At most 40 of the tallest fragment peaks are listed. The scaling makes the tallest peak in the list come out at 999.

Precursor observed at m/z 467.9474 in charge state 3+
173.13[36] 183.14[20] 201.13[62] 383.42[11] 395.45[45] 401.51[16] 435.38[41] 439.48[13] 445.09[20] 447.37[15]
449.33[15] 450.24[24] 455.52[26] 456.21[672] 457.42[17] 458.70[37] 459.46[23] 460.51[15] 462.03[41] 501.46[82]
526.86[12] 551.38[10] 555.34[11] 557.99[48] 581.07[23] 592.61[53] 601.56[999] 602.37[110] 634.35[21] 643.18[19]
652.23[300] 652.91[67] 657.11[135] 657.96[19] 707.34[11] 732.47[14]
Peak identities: y10++ = 601.56; y11++ = 652.23; y8++ = 501.46; b2 = 201.13; y9++ = 557.99; precursor-H2O+++ = 462.03; a2 = 173.13
Putative peptide: VTSILRPPFLMK
Certainty: near certain, 99%
Elemental formula: C66H112N16O15S
Matched intensity: 51%
Observed mass: 1400.820 Da

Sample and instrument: Species sampled: Magallana gigas. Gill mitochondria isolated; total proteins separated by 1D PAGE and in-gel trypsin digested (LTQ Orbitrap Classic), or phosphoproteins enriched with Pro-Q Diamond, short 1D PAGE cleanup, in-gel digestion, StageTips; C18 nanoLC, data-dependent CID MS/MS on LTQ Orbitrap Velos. Experimental condition: material: gill mitochondria; extract: phosphoprotein-enriched mitochondrial proteins. Protein digestion was performed with trypsin. MS2 resolution: low (0.5 m/z tolerance).